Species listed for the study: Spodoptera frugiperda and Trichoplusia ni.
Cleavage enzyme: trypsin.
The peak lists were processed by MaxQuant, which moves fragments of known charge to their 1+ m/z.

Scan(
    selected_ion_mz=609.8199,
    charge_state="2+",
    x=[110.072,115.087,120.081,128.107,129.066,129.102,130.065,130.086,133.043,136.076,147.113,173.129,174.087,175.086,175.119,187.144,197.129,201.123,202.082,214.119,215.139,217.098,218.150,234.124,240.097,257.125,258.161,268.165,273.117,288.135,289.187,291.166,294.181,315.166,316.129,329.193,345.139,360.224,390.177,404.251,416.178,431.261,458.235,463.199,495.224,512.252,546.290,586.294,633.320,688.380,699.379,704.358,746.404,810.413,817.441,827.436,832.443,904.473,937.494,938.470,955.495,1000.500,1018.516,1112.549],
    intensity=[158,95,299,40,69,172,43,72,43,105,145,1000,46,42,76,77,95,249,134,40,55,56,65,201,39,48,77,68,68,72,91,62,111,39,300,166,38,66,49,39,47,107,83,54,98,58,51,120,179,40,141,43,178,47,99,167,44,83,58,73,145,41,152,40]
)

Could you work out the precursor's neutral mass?
1217.625 Da, i.e. (m/z − 1.00728) × 2.

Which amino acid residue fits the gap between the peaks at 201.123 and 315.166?
Here the gap is 114.043, a match for asparagine (N) with its residue mass of 114.043.

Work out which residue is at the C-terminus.
K = lysine.

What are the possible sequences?
TVNSALSDAAAAK 99%

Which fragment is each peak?
y1 +K = 147.113, y2 +A = 218.150, y3 +A = 289.187, y4 +A = 360.224, y5 +A = 431.261, y6 +D = 546.290, y7 +S = 633.320, y8 +L = 746.404, y9 +A = 817.441, y10 +S = 904.473, y11 +N = 1018.516, b2 +TV = 201.123, b3 +N = 315.166, y1-H2O = 129.102, y1-NH3 = 130.086, y11-H2O = 1000.500, a2 = 173.129, internal AAA = 214.119, internal NSA = 273.117, internal SDAA = 345.139

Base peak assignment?
m/z 173.129, ion a2, the first 2 residues (TV), charge 1+, minus CO.

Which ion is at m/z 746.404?
m/z 746.404, ion y8, the last 8 residues (LSDAAAAK), charge 1+.

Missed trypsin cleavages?
No missed cleavages.